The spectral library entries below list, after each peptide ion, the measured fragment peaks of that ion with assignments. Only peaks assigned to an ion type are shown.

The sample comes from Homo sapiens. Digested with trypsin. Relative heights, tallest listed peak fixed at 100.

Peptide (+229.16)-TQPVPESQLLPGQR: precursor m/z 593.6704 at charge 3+
```text
175.12:8 y1
227.10:7 internal PE
230.17:12 tag ion
331.22:12 b1
440.22:21 y4-NH3
457.25:42 y4
459.28:100 b2
556.33:6 b3
570.34:9 y5
655.40:35 b4
683.42:8 y6
1124.60:34 y10
```
Estimated probability: 0.99

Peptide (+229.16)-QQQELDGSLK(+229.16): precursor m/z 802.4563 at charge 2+
```text
230.17:100 tag ion
257.12:3 internal QQ
330.23:27 a1
358.23:52 b1
368.16:2 internal QQE-H2O
376.28:45 y1
386.17:1 internal QQE
458.29:9 a2
486.29:31 b2
489.36:18 y2
576.39:9 y3
586.35:8 a3
614.35:24 b3
633.41:86 y4
715.39:14 a4
726.37:3 b4-NH3
730.43:2 y5-H2O
743.39:37 b4
748.44:22 y5
793.45:5 parent-H2O++
793.94:10 parent-NH3++
828.47:4 a5
856.47:11 b5
861.52:17 y6
954.47:7 b6-NH3
971.50:57 b6
972.55:4 y7-H2O
990.56:13 y7
1028.52:8 b7
1087.56:6 a8
1097.54:5 b8-H2O
1100.62:2 y8-H2O
1115.55:15 b8
1118.62:9 y8
1200.65:3 a9
1210.63:4 b9-H2O
1228.65:10 b9
1246.68:13 y9
```
Estimated probability: 0.99